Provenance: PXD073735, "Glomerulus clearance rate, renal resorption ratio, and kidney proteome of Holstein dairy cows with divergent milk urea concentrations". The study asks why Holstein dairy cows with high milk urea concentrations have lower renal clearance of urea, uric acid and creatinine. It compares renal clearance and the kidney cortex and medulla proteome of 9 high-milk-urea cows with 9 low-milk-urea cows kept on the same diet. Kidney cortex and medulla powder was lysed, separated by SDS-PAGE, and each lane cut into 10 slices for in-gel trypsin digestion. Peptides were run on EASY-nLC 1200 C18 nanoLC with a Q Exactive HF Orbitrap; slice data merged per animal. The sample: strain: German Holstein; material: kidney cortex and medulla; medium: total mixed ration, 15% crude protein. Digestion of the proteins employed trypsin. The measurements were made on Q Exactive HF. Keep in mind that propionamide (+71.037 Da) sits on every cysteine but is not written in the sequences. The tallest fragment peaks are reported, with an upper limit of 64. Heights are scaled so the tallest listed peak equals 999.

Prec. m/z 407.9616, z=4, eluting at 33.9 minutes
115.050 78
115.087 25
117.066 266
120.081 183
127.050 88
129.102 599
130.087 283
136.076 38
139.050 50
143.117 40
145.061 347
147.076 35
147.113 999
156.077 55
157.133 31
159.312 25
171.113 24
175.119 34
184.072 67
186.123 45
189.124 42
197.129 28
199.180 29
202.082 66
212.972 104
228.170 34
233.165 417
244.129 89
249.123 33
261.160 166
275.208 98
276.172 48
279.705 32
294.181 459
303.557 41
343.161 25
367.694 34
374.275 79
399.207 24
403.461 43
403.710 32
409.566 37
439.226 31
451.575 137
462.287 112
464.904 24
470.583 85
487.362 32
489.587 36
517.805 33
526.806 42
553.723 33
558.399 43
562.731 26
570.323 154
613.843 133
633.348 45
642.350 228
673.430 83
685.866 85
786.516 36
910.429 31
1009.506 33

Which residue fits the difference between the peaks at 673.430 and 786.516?
Here the gap is 113.086, a match for leucine or isoleucine (L/I) with its residue mass of 113.084.

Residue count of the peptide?
It has 17 residues.

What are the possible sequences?
1. GSGGSGSSEHLDALVKK: 0.99

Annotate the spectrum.
147.113 [y1] | 129.102 [y1-H2O] | 145.061 [b2] | 130.087 [y1-NH3] | 117.066 [a2] | 642.350 [y12²⁺] | 570.323 [y10²⁺] | 613.843 [y11²⁺] | 462.287 [y8²⁺] | 275.208 [y2] | 127.050 [b2-H2O] | 685.866 [y13²⁺] | 673.430 [y6] | 374.275 [y3] | 115.050 [internal-GG] | 184.072 [b3-H2O] | 202.082 [b3] | 633.348 [y12-H2O²⁺] | 403.461 [precursor-H2O⁴⁺] | 558.399 [y5] | 526.806 [y9²⁺] | 409.566 [y11³⁺] | 786.516 [y7] | 228.170 [internal-VK] | 517.805 [y9-H2O²⁺] | 487.362 [y4] | 279.705 [y5²⁺] | 403.710 [precursor-NH3⁴⁺] | 562.731 [b13-H2O²⁺]